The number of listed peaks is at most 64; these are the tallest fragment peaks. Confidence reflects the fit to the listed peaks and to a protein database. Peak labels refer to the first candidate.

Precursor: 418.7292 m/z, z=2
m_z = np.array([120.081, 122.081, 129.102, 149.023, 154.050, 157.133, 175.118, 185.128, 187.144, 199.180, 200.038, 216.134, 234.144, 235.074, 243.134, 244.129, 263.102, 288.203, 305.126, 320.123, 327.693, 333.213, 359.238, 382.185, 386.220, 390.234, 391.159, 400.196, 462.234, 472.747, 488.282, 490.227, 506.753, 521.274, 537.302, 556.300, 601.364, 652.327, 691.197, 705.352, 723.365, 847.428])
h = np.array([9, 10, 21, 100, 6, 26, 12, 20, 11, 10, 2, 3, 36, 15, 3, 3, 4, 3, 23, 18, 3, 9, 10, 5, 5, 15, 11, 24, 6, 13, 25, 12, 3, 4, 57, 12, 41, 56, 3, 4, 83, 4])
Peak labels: y2 +SK at 234.14 | y3 +V at 333.21 | y4 +G at 390.23 | y5 +F at 537.30 | y6 +D at 652.33 | y7 +A at 723.37 | b2 +IA at 185.13 | y1-H2O at 129.10 | y2-H2O at 216.13 | y7-H2O at 705.35 | a2 at 157.13 | int GVS at 244.13 | int DF at 263.10 | int DFG at 320.12 | int ADFG at 391.16 | Imm-F at 120.08
Rank 1: IADFGVSK
Probability correct: 95%
Modified residues: none; Calculated mass: 835.4440 Da; Precursor mass error: -0.1 ppm; Matched intensity: 51%; Neutral mass: 835.444 Da; Order not shown by the fragments: S7-K8

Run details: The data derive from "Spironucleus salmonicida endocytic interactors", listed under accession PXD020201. The sample was obtained from Spironucleus salmonicida. The sample: extract: native anti-HA co-immunoprecipitation eluate. Protein digestion was performed with trypsin. Mass spectrometer used: Orbitrap Fusion Lumos.